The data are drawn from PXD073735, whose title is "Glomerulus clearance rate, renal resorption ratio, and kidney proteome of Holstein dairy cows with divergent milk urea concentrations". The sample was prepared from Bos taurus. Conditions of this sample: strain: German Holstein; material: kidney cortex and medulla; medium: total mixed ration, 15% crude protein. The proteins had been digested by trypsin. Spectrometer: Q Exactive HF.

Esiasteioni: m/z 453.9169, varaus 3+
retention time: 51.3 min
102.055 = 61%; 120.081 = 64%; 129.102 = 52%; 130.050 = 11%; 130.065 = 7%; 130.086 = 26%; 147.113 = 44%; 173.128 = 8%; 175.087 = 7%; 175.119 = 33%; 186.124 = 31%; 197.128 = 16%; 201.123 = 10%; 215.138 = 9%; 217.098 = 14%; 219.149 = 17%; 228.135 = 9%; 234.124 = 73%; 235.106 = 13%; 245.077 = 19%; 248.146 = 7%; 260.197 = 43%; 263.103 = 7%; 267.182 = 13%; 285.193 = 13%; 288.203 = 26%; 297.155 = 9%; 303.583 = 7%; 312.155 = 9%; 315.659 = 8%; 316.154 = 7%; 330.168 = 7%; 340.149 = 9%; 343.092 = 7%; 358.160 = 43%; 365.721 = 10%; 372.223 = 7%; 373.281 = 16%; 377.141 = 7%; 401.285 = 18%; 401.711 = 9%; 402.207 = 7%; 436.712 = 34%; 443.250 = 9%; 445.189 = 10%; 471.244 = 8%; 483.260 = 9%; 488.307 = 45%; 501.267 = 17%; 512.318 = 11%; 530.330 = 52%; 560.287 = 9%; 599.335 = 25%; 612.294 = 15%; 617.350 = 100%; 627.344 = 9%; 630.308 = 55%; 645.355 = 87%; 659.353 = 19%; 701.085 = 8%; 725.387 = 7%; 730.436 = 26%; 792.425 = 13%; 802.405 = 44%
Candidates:
* GKVSEEIEDIIK, probability 0.99
Modifications: none
Chemical formula: C59H102N14O22
Monoisotopic mass: 1358.7293 Da
Precursor error: -0.3 ppm
Intensity explained: 48%
Backbone bonds with an ion: 10 of 11
Residues whose order the peaks leave open: G1-K2
Ions assigned: {"y1": 147.113, "y2": 260.197, "y3": 373.281, "y4": 488.307, "y5": 617.350, "y6": 730.436, "y6(2+)": 365.721, "b2": 186.124, "b3": 285.193, "b4": 372.223, "b5": 501.267, "b6": 630.308, "b6(2+)": 315.659, "y1-H2O": 129.102, "y1-NH3": 130.086, "y5-H2O": 599.335, "b3-H2O": 267.182, "b5-H2O": 483.260, "b6-H2O": 612.294, "b7-H2O": 725.387, "IED-H2O internal": 340.149, "IED internal": 358.160, "IEDI internal": 471.244, "immonium E": 102.055}